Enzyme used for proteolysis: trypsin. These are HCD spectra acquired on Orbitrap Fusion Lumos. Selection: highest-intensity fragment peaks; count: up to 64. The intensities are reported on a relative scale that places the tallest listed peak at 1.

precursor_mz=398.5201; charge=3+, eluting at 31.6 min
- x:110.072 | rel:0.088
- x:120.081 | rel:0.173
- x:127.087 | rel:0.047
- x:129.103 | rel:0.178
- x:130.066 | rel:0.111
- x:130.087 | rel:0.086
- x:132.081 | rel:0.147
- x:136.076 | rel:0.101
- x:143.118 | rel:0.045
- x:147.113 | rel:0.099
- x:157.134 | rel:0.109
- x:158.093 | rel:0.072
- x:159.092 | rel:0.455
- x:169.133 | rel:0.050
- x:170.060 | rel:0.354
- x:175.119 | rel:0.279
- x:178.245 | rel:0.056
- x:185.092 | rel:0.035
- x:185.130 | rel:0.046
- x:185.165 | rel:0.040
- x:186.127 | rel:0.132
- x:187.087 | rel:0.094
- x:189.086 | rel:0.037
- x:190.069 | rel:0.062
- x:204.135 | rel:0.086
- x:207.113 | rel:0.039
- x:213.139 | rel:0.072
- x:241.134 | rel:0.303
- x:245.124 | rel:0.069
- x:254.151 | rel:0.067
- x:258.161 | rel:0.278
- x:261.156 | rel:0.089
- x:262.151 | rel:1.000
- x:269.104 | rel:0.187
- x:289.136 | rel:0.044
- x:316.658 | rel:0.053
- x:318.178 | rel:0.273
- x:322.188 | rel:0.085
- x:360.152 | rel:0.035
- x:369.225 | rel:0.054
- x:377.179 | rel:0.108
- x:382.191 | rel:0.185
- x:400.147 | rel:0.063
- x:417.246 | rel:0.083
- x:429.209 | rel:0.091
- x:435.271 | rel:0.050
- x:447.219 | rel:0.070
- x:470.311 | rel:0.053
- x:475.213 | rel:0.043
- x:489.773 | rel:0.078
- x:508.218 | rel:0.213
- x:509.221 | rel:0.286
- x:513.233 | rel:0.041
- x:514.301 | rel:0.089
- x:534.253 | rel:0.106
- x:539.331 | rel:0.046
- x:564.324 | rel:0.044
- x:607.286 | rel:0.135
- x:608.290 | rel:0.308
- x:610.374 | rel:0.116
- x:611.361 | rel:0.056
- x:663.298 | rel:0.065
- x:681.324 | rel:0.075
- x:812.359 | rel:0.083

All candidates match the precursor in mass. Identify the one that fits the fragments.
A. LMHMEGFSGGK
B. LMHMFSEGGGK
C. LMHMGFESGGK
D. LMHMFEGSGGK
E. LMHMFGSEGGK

B
b and y ions that find a matching peak: 8 for A, 11 for B, 8 for C, 9 for D and 9 for E.

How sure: 0.99
Labelled peaks: 318.178 -> y4, 382.191 -> b3, 129.103 -> y1-H2O, 120.081 -> imm F, 534.253 -> y6, 147.113 -> y1, 429.209 -> y5-H2O, 261.156 -> y3, 110.072 -> imm H, 204.135 -> y2, 130.087 -> y1-NH3, 812.359 -> y8, 681.324 -> y7, 447.219 -> y5, 400.147 -> int MHM, 475.213 -> y9++, 513.233 -> b4